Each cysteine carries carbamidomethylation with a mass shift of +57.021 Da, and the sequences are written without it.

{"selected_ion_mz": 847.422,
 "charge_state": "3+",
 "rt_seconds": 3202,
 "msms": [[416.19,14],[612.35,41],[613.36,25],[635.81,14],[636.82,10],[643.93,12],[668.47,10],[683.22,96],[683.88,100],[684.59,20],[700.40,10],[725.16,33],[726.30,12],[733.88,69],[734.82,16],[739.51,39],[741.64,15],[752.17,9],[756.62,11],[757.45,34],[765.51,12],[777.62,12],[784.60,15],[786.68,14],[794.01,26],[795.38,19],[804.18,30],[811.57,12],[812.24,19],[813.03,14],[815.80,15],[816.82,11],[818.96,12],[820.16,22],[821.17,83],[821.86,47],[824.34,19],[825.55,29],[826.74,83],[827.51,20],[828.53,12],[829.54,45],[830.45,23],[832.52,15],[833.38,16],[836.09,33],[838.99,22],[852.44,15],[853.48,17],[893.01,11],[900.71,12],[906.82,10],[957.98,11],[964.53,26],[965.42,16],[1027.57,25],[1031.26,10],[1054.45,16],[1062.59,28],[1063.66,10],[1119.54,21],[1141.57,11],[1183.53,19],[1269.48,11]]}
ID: LRNIELICQ[+0.9840]ENEGENDPVLQR
Confidence: uncertain
Competing matches: LRNIELICQENEGENDPVLQR via the M+1 peak, uncertain; LRNIELICQEN[+0.9840]EGENDPVLQR, outside chance
Annotation, assuming the first:
mz,ion
416.19,y3
612.35,y5
1027.57,y9
700.40,y12++
957.98,y16++
739.51,b6
852.44,b7
1141.57,b9
757.45,b12++
1119.54,b19++
1183.53,b20++
683.88,b11-H2O++
635.81,y11++ or b10++

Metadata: Enzyme used for proteolysis: trypsin. Fragmentation mode: CID. Fragment masses are of low resolution, good to about 0.5 m/z.